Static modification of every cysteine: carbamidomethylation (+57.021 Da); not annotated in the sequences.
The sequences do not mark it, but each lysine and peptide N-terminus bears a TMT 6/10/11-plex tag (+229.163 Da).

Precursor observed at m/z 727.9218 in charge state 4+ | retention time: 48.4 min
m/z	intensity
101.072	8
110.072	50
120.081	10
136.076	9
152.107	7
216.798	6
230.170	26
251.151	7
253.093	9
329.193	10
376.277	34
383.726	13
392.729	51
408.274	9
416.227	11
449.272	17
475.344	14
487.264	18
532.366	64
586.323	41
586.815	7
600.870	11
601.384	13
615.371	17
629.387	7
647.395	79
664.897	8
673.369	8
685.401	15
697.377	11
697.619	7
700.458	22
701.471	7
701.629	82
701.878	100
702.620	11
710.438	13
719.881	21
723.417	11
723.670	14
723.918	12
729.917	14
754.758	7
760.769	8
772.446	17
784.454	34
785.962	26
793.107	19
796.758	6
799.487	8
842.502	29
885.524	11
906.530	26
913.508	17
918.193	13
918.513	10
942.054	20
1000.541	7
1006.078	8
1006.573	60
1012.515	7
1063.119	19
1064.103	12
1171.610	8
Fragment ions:
y1 +K: 376.277
y2 +V: 475.344
y3 +G: 532.366
y4 +N[+0.9840]: 647.395
y5 +H: 784.454
y5++: 392.729
y6++ +I: 449.272
b6++: 600.870
b7++ +Q: 664.897
b9++ +EL: 785.962
b10++ +I: 842.502
b11++ +Q: 906.530
b12++ +A: 942.054
b13++ +E: 1006.573
b14++ +I: 1063.119
b15+++ +H: 754.758
b16+++ +N[+0.9840]: 793.107
y4-H2O: 629.387
precursor-H2O++++: 723.417
precursor-NH3++++: 723.670
int IH: 251.151
int HN[+0.9840]: 253.093
int KQE: 615.371
immonium Q: 101.072
immonium H: 110.072
intact tag: 230.170
precursor-NH3++++ iso1: 723.918
Candidate sequences:
  EIEELKQELIQAEIHN[+0.9840]GVK (confidence 99%)
Modifications: deamidation on N16; Elemental formula: C121[13C]12H221N28[15N]3O40; Calculated monoisotopic mass: 2907.6526 Da; Matched intensity: 53%; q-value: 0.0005; From protein: Aminoacyl tRNA synthetase complex-interacting multifunctional protein 1 (Aimp1, Q4G079); Location: 73-91; Taxon: Rattus norvegicus; Precursor neutral mass: 2907.658 Da; Order taken from the database: E1-K6, E8-L9

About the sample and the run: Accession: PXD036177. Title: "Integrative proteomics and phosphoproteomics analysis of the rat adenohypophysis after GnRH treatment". Taxon: Rattus norvegicus. The sample: material: adenohypophysis; multiplexed conditions: negative control and GnRH (gonadorelin) treated. Enzyme: trypsin. Instrument = Q Exactive HF; fragmentation = HCD.